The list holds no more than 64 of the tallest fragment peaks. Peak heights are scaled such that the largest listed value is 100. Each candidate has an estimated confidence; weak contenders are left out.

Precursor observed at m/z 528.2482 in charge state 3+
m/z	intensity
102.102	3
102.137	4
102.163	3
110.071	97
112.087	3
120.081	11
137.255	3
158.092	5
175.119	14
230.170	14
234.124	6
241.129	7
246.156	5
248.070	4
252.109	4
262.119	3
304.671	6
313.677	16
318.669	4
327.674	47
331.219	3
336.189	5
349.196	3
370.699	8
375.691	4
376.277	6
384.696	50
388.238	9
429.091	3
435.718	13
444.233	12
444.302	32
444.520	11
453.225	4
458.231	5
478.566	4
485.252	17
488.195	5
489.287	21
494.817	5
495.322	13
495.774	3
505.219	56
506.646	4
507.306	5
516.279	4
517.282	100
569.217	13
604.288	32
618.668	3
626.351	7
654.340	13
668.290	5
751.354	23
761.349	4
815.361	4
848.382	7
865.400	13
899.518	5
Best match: [TMT6plex]-TGEHNFVSC[Carbamidomethyl]M[Oxidation]R (prob. 0.99)
Modifications: a TMT 6/10/11-plex tag on the N-terminus, carbamidomethylation on C9 and oxidation on M10 | Calculated monoisotopic mass: 1581.7231 Da | Precursor mass error: -0.2 ppm | Backbone bonds with an ion: 8 of 10 | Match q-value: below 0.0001 | Stretches of unproven order: S8-M10
Fragment ions: 110.071: imm(H), 112.087: imm(R-NH3), 120.081: imm(F), 158.092: y1-NH3, 175.119: y1, 230.170: intact tag, 234.124: int NF-CO, 248.070: int SC[Carbamidomethyl], 252.109: int HN, 262.119: int NF, 318.669: b4-H2O(2+), 327.674: b4(2+), 331.219: b1, 375.691: b5-H2O(2+), 384.696: b5(2+), 388.238: b2, 458.231: b6(2+), 489.287: a3, 505.219: y4-CH4SO, 517.282: b3, 569.217: y4, 604.288: y5-CH4SO, 626.351: a4, 654.340: b4, 668.290: y5, 751.354: b5-NH3, 815.361: y6, 865.400: y7-CH4SO

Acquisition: Sample: Rattus norvegicus. The sample: strain: INS-1E; material: cell lysate; medium: Krebs-Ringer bicarbonate HEPES buffer; multiplexed conditions: high glucose 16.7 mM and low glucose 2.5 mM at 5, 30 and 60 min. enzyme=trypsin. The mass spectrometer used for acquisition was LTQ Orbitrap Elite.